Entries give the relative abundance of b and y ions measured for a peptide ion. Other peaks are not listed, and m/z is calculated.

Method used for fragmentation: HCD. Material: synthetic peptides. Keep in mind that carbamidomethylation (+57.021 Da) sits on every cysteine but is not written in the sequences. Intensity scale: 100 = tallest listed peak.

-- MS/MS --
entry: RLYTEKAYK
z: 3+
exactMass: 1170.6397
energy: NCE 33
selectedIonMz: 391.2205
147.113 [88] (y1)
270.192 [100] (b2)
310.176 [71] (y2)
381.213 [65] (y3)
431.743 [28] (b7 2+)
433.256 [97] (b3)
509.308 [35] (y4)
534.303 [50] (b4)
638.351 [16] (y5)
663.346 [63] (b5)
791.441 [18] (b6)
862.478 [17] (b7)

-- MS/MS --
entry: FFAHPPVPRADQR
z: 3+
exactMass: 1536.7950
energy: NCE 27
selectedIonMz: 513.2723
175.119 [5] (y1)
295.144 [10] (b2)
303.178 [37] (y2)
366.181 [3] (b3)
469.762 [4] (y8 2+)
503.240 [13] (b4)
518.288 [100] (y9 2+)
586.818 [20] (y10 2+)
618.320 [18] (b11 2+)
622.336 [38] (y11 2+)
682.349 [2] (b12 2+)
695.871 [5] (y12 2+)
742.395 [2] (y6)
796.414 [3] (b7)

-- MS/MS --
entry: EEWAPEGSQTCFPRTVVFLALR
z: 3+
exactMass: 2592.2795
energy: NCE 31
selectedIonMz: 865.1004
175.119 [5] (y1)
259.092 [12] (b2)
288.203 [1] (y2)
445.172 [11] (b3)
516.209 [8] (b4)
586.369 [2] (y10 2+)
659.903 [1] (y11 2+)
790.443 [3] (y13 2+)
854.472 [2] (y14 2+)
897.988 [3] (y15 2+)
926.499 [17] (y16 2+)
991.020 [7] (y17 2+)
1039.546 [100] (y18 2+)
1075.065 [13] (y19 2+)
1168.104 [4] (y20 2+)

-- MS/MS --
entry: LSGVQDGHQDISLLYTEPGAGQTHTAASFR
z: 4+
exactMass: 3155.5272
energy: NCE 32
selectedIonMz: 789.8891
175.119 [3] (y1)
201.123 [5] (b2)
258.145 [2] (b3)
322.187 [1] (y2)
357.213 [1] (b4)
395.204 [1] (y7 2+)
409.219 [3] (y3)
434.218 [5] (y13 3+)
445.728 [1] (y8 2+)
480.257 [3] (y4)
485.272 [1] (b5)
519.236 [5] (b10 2+)
538.268 [4] (y10 2+)
551.294 [5] (y5)
565.269 [1] (y16 3+)
573.786 [4] (y11 2+)
575.778 [4] (b11 2+)
600.299 [1] (b6)
602.297 [7] (y12 2+)
619.294 [8] (b12 2+)
650.823 [100] (y13 2+)
652.341 [12] (y6)
657.320 [1] (b7)
675.836 [4] (b13 2+)
715.345 [4] (y14 2+)
732.378 [2] (b14 2+)
765.868 [6] (y15 2+)
788.392 [1] (y22 3+)
789.400 [9] (y7)
847.400 [10] (y16 2+)
890.448 [7] (y8)
903.942 [3] (y17 2+)
922.438 [2] (b9)
977.481 [1] (b18 2+)
1004.000 [1] (y19 2+)
1018.506 [2] (y9)
1037.465 [6] (b10)
1075.528 [6] (y10)
1146.565 [1] (y11)
1150.549 [4] (b11)
1203.587 [3] (y12)
1237.581 [5] (b12)
1300.639 [11] (y13)
1350.665 [4] (b13)
1429.682 [1] (y14)
1463.749 [2] (b14)
1530.729 [1] (y15)
1626.812 [1] (b15)

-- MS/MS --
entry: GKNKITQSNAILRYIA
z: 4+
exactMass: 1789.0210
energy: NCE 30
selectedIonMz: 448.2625
186.124 [8] (b2)
203.139 [1] (y2)
300.167 [2] (b3)
348.193 [3] (b10 3+)
385.730 [2] (b7 2+)
429.246 [2] (b8 2+)
475.616 [22] (b13 3+)
486.267 [19] (b9 2+)
521.786 [27] (b10 2+)
522.303 [24] (y4)
529.970 [7] (b14 3+)
541.346 [5] (b5)
635.388 [100] (y5)
642.393 [2] (b6)
712.920 [10] (b13 2+)
748.472 [8] (y6)
770.452 [2] (b7)
794.452 [5] (b14 2+)
1042.564 [2] (b10)

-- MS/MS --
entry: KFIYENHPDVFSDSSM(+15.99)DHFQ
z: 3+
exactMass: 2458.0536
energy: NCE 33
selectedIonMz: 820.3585
147.076 [68] (y1)
276.171 [54] (b2)
294.145 [57] (y2)
389.255 [42] (b3)
431.204 [70] (y3)
466.735 [13] (b7 2+)
546.231 [24] (y4)
552.318 [10] (b4)
572.775 [100] (b9 2+)
622.309 [25] (b10 2+)
681.361 [8] (b5)
693.266 [16] (y5)
695.843 [11] (b11 2+)
764.306 [11] (y13 2+)
780.298 [15] (y6)
795.404 [16] (b6)
832.836 [5] (y14 2+)
840.389 [7] (b14 2+)
867.330 [29] (y7)
889.857 [9] (y15 2+)
932.462 [56] (b7)
982.357 [17] (y8)
1035.910 [13] (y17 2+)
1069.389 [28] (y9)
1092.452 [15] (y18 2+)
1165.987 [7] (y19 2+)
1216.458 [20] (y10)

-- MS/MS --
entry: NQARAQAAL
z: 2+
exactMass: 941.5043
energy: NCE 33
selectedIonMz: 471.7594
132.102 [82] (y1)
203.139 [50] (y2)
235.627 [1] (b4 2+)
243.109 [35] (b2)
271.146 [9] (b5 2+)
274.176 [4] (y3)
314.146 [6] (b3)
335.175 [43] (b6 2+)
370.694 [31] (b7 2+)
406.212 [3] (b8 2+)
470.247 [10] (b4)
541.284 [19] (b5)
629.373 [18] (y6)
669.343 [64] (b6)
700.410 [96] (y7)
740.380 [100] (b7)
811.417 [65] (b8)
828.469 [7] (y8)

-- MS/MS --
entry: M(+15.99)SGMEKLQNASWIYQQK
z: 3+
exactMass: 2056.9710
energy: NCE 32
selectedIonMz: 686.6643
147.113 [37] (y1)
235.075 [40] (b2)
275.171 [29] (y2)
292.096 [18] (b3)
403.230 [17] (y3)
423.137 [7] (b4)
518.234 [5] (b9 2+)
552.179 [6] (b5)
553.752 [7] (b10 2+)
566.293 [100] (y4)
597.268 [3] (b11 2+)
679.377 [55] (y5)
690.308 [3] (b12 2+)
753.907 [5] (y12 2+)
793.358 [5] (b7)
818.428 [7] (y13 2+)
865.457 [46] (y6)
912.459 [8] (y15 2+)
921.417 [7] (b8)
952.489 [49] (y7)
955.975 [7] (y16 2+)
1023.526 [15] (y8)
1137.569 [10] (y9)
1193.529 [4] (b11)
1265.627 [7] (y10)
1378.711 [4] (y11)

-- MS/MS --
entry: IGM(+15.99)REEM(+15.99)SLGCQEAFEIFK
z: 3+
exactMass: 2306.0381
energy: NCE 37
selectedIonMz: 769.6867
147.113 [55] (y1)
171.113 [13] (b2)
294.181 [100] (y2)
302.150 [7] (b5 2+)
366.671 [5] (b6 2+)
407.265 [45] (y3)
440.189 [18] (b7 2+)
442.232 [3] (y7 2+)
474.249 [6] (b4)
483.705 [11] (b8 2+)
536.308 [35] (y4)
603.292 [11] (b5)
683.376 [38] (y5)
732.334 [42] (b6)
754.413 [40] (y6)
879.370 [14] (b7)
883.456 [29] (y7)
917.405 [3] (y15 2+)
966.402 [36] (b8)
1011.515 [14] (y8)
1079.486 [9] (b9)
1097.484 [3] (y18 2+)
1136.507 [14] (b10)
1171.545 [6] (y9)
1228.567 [25] (y10)

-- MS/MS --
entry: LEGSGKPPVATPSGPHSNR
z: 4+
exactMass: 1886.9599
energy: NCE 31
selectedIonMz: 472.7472
175.119 [4] (y1)
243.134 [25] (b2)
300.155 [3] (b3)
305.656 [7] (y5 2+)
334.167 [5] (y6 2+)
376.194 [4] (y3)
377.683 [5] (y7 2+)
407.211 [4] (y12 3+)
426.210 [44] (y8 2+)
439.562 [22] (y13 3+)
476.733 [10] (y9 2+)
501.267 [2] (y15 3+)
512.252 [4] (y10 2+)
513.253 [4] (y4)
549.285 [24] (y17 3+)
561.786 [3] (y11 2+)
592.299 [10] (y18 3+)
610.306 [24] (y5)
610.313 [24] (y12 2+)
658.839 [100] (y13 2+)
667.327 [7] (y6)
754.359 [8] (y7)
823.424 [3] (y17 2+)
851.412 [37] (y8)
952.460 [4] (y9)
1023.497 [5] (y10)

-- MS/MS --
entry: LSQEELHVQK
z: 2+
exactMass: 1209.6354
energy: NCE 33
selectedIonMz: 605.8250
147.113 [44] (y1)
201.123 [40] (b2)
275.171 [40] (y2)
312.695 [2] (y5 2+)
329.182 [7] (b3)
374.240 [47] (y3)
377.216 [2] (y6 2+)
419.209 [1] (b7 2+)
441.738 [4] (y7 2+)
458.225 [10] (b4)
468.743 [1] (b8 2+)
505.767 [27] (y8 2+)
511.299 [71] (y4)
532.772 [1] (b9 2+)
549.283 [100] (y9 2+)
587.267 [10] (b5)
624.383 [44] (y5)
700.351 [5] (b6)
753.425 [52] (y6)
837.410 [18] (b7)
882.468 [88] (y7)
936.479 [13] (b8)
1010.527 [29] (y8)
1064.537 [9] (b9)
1097.559 [41] (y9)

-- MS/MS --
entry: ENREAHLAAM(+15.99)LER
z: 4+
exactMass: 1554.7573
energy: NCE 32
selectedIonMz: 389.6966
175.119 [84] (y1)
304.162 [70] (y2)
369.170 [90] (b6 2+)
417.246 [55] (y3)
425.712 [65] (b7 2+)
438.231 [5] (y11 3+)
461.222 [100] (b12 3+)
461.230 [100] (b8 2+)
496.749 [46] (b9 2+)
600.274 [14] (b5)
737.333 [31] (b6)

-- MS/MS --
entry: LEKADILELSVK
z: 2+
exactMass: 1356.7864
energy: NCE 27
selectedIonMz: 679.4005
147.113 [9] (y1)
243.134 [16] (b2)
246.181 [4] (y2)
333.213 [10] (y3)
371.229 [7] (b3)
442.266 [14] (b4)
446.297 [9] (y4)
456.755 [1] (b8 2+)
513.297 [1] (b9 2+)
556.814 [1] (b10 2+)
557.293 [9] (b5)
558.337 [100] (y10 2+)
575.340 [8] (y5)
622.858 [21] (y11 2+)
670.377 [17] (b6)
688.424 [16] (y6)
783.461 [5] (b7)
801.508 [12] (y7)
912.504 [5] (b8)
916.535 [29] (y8)
987.572 [49] (y9)
1025.588 [3] (b9)
1112.620 [3] (b10)
1115.667 [21] (y10)
1211.688 [2] (b11)
1244.710 [2] (y11)

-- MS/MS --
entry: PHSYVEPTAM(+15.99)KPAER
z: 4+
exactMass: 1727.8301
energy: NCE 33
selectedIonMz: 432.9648
175.119 [24] (y1)
235.119 [55] (b2)
236.629 [8] (y4 2+)
322.151 [15] (b3)
339.511 [26] (y9 3+)
374.195 [11] (y6 2+)
375.199 [10] (y3)
409.713 [22] (y7 2+)
460.237 [31] (y8 2+)
472.251 [100] (y4)
485.214 [50] (b4)
508.763 [53] (y9 2+)
573.285 [7] (y10 2+)
584.283 [48] (b5)
600.346 [22] (y5)
713.325 [11] (b6)
747.382 [8] (y6)
818.419 [9] (y7)
919.467 [8] (y8)